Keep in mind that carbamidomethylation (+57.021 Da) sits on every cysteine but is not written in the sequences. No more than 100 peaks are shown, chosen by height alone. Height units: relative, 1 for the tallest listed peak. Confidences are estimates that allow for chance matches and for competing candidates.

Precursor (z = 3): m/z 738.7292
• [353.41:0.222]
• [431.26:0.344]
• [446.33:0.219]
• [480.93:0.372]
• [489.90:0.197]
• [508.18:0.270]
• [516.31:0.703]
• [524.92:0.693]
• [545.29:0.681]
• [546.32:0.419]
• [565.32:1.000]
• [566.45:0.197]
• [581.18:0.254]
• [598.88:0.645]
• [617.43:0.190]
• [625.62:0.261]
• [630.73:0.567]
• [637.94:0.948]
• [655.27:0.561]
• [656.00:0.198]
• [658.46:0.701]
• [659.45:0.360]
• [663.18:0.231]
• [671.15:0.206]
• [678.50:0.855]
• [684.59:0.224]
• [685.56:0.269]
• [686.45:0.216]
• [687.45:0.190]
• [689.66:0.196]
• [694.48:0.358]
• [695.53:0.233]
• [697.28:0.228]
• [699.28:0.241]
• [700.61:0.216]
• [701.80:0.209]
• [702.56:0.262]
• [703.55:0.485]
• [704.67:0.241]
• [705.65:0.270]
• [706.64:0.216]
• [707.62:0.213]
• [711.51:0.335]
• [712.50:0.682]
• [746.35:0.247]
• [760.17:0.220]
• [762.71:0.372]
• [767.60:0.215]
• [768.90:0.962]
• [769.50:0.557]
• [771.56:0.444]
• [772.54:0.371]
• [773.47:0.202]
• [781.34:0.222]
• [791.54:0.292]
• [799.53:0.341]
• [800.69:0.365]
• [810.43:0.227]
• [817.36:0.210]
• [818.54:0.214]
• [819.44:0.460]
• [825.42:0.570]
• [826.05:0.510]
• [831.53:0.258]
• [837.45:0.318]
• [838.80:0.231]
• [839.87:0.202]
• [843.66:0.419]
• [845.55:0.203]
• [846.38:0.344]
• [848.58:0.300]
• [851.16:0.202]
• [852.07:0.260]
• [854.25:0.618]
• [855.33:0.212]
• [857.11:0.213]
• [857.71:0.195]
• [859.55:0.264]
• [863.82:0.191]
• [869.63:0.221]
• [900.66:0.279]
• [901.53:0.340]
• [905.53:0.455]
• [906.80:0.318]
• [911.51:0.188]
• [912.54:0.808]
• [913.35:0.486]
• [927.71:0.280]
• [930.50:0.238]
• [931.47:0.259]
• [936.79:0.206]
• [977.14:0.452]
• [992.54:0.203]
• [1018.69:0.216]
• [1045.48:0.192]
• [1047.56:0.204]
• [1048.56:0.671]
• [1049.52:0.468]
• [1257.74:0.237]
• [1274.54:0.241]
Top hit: DLRNPHASSAFLNLIGFVSR (99%)
Elemental formula: C99H156N30O28; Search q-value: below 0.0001; From protein: Biliverdin reductase A (BLVRA, A0AAA9T1Q1); Position in protein: 50-69; Taxon: Bos taurus; Residues the ladder does not order: D1-S8, A10-F11, S19-R20
Peaks accounted for: 446.33 b8++; 489.90 b9++; 508.18 y4; 565.32 y5; 566.45 y5 M+1; 598.88 b11++; 655.27 b12++; 678.50 y6; 712.50 b13++; 768.90 b14++; 791.54 y7; 825.42 b15++; 854.25 b16++; 905.53 y8; 927.71 b17++; 977.14 b18++; 1018.69 y9

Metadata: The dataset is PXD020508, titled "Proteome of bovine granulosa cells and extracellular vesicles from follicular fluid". Organism(s): Bos taurus. Sample details: material: granulosa cells; setting: small antral follicles 3-6 mm; extract: SDS-PAGE 10 bands, in-gel trypsin digest. The peptides result from digestion with trypsin. The instrument was LTQ Orbitrap Velos. Low-resolution MS/MS; allow 0.5 m/z on fragment masses.